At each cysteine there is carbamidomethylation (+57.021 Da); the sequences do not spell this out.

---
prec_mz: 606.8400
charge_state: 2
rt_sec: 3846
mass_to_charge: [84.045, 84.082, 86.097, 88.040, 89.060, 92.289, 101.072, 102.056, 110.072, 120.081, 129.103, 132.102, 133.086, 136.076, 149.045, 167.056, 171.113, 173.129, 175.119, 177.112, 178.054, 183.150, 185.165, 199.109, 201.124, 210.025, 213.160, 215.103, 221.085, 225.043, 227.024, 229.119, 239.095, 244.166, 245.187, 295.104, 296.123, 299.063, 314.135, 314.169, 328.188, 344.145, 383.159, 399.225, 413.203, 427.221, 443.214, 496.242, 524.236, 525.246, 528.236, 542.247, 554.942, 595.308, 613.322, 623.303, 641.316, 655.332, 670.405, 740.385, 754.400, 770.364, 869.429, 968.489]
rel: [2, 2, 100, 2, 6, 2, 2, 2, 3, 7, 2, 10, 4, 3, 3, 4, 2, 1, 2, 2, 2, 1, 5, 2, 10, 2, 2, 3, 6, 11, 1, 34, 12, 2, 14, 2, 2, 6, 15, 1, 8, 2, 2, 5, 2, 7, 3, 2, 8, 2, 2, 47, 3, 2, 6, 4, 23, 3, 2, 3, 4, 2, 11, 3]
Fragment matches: 132.102 = y1 +L; 245.187 = y2 +I; 229.119 = b2 +VE; 328.188 = b3 +V; 641.316 = b6 +PTD; 754.400 = b7 +I; 869.429 = b8 +D; 968.489 = b9 +V; 623.303 = b6-H2O; 201.124 = a2; 613.322 = a6; 171.113 = int(PT-CO); 185.165 = int(VI-CO); 199.109 = int(PT); 213.160 = int(VI); 215.103 = int(DV); 296.123 = int(PTD-H2O); 314.135 = int(PTD); 344.145 = int(DID); 413.203 = int(VPTD); 427.221 = int(EVPT); 443.214 = int(DIDV); 542.247 = int(PTDID); 84.045 = Imm-E-H2O; 86.097 = Imm-L/I; 88.040 = Imm-D; 102.056 = Imm-E
Peptide candidates: {"VEVPTDIDVIL": "almost certain"}
Formula: C55H93N11O19; Intensity explained: 72%; Protein match: Ketol-acid reductoisomerase, mitochondrial (FUG_LOCUS35183, A0A4E9E472); Residues: 206-216; Observed mass: 1211.665 Da; Termini: one end was not made by the enzyme; Residues whose order the peaks leave open: V1-E2, P4-D6

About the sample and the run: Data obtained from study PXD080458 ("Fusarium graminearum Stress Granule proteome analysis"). Sample species: Fusarium graminearum. Protein digestion was performed with trypsin. Spectra from Q Exactive.